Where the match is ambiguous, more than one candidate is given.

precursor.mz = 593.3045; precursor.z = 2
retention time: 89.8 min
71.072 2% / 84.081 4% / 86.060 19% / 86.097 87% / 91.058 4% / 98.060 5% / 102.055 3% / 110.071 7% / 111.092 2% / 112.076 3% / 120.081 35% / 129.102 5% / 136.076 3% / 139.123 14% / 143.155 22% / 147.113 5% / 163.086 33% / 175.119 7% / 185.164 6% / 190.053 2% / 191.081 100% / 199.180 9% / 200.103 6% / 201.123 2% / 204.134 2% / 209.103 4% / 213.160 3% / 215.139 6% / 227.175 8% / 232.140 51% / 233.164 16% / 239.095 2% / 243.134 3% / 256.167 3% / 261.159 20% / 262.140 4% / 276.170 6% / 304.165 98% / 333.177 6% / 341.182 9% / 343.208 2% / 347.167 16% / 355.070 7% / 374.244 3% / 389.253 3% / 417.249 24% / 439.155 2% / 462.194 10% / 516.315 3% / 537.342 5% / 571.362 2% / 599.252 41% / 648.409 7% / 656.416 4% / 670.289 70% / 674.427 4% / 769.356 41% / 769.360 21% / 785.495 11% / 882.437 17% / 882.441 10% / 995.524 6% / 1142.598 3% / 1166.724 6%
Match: [+43.0058]-FLIVAHDDGR
Reliability: 0.90
Chemical formula: C52H80N16O16; Error: +0.5 ppm; Intensity explained: 70%; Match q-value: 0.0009; Source protein: Fascin (FSCN1, Q16658); Residues: 91-100; Species: Homo sapiens; Precursor neutral mass: 1184.594 Da
Ions assigned:
71.072 2% (unassigned) / 84.081 4% (unassigned) / 86.060 19% (unassigned) / 86.097 87% (L/I immonium) / 91.058 4% (unassigned) / 98.060 5% (unassigned) / 102.055 3% (unassigned) / 110.071 7% (H immonium) / 111.092 2% (unassigned) / 112.076 3% (unassigned) / 120.081 35% (F immonium) / 129.102 5% (unassigned) / 136.076 3% (unassigned) / 139.123 14% (unassigned) / 143.155 22% (unassigned) / 147.113 5% (unassigned) / 163.086 33% (a1) / 175.119 7% (y1) / 185.164 6% (int IV-CO) / 190.053 2% (unassigned) / 191.081 100% (b1) / 199.180 9% (int LI-CO) / 200.103 6% (unassigned) / 201.123 2% (unassigned) / 204.134 2% (unassigned) / 209.103 4% (int AH) / 213.160 3% (int IV) / 215.139 6% (unassigned) / 227.175 8% (int LI) / 232.140 51% (y2) / 233.164 16% (unassigned) / 239.095 2% (unassigned) / 243.134 3% (unassigned) / 256.167 3% (unassigned) / 261.159 20% (unassigned) / 262.140 4% (unassigned) / 276.170 6% (a2) / 304.165 98% (b2) / 333.177 6% (unassigned) / 341.182 9% (unassigned) / 343.208 2% (unassigned) / 347.167 16% (y3) / 355.070 7% (unassigned) / 374.244 3% (unassigned) / 389.253 3% (a3) / 417.249 24% (b3) / 439.155 2% (int AHDD) / 462.194 10% (y4) / 516.315 3% (b4) / 537.342 5% (unassigned) / 571.362 2% (unassigned) / 599.252 41% (y5) / 648.409 7% (unassigned) / 656.416 4% (unassigned) / 670.289 70% (y6) / 674.427 4% (unassigned) / 769.356 41% (unassigned) / 769.360 21% (y7) / 785.495 11% (unassigned) / 882.437 17% (unassigned) / 882.441 10% (y8) / 995.524 6% (y9) / 1142.598 3% (unassigned) / 1166.724 6% (unassigned)

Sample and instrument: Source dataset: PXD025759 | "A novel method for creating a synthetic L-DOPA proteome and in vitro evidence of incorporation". The specimen is from Homo sapiens. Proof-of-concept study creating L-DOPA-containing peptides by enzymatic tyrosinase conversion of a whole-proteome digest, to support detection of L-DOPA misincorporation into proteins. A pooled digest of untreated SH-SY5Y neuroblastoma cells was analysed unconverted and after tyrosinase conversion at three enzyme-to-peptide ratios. Sample conditions: strain: SH-SY5Y; material: cell lysate tryptic digest (pooled, untreated cells); treatment: tyrosinase conversion; dose: tyrosinase:peptide 10:1. Proteins were subjected to digestion with trypsin. Acquisition instrument: Q Exactive.